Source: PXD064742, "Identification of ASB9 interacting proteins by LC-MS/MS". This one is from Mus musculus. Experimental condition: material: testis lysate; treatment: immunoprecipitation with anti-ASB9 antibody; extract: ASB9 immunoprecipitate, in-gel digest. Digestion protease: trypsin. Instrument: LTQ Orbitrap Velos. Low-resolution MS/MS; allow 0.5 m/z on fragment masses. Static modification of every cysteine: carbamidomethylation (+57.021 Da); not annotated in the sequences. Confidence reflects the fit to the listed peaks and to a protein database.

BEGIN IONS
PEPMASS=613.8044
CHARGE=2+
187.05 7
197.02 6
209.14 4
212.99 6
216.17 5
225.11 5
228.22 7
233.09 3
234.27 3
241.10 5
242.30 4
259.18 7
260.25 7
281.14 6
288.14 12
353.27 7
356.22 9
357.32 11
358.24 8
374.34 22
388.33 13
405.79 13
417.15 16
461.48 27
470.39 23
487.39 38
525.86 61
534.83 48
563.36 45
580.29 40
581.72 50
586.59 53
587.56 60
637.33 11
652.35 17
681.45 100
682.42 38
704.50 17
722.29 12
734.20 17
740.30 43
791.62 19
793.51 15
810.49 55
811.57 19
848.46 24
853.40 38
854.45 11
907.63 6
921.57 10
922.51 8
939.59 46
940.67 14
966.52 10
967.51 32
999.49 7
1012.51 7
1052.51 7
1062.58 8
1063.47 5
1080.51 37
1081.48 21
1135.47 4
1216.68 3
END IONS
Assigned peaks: 374.34: y3, 487.39: y4, 681.45: y6, 810.49: y7, 405.79: y7++, 939.59: y8, 534.83: y9++, 563.36: y10++, 288.14: b3, 417.15: b4, 740.30: b7, 853.40: b8, 967.51: b9, 1080.51: b10, 356.22: y3-H2O, 357.32: y3-NH3, 793.51: y7-NH3, 921.57: y8-H2O, 461.48: y8-H2O++, 722.29: b7-H2O, 1062.58: b10-H2O, 1052.51: a10, 470.39: y8++ or y4-NH3, 682.42: y6 M+1, 811.57: y7 M+1, 854.45: b8 M+1, 940.67: y8 M+1, 1081.48: b10 M+1
Rank 1: TGEEEGHLNIK - confident, 99%
Modified residues: none; Formula: C51H83N15O20; Explained intensity: 60%; Cleavages seen: 9 of 10; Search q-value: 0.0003; Precursor neutral mass: 1225.594 Da; Order taken from the database: G6-H7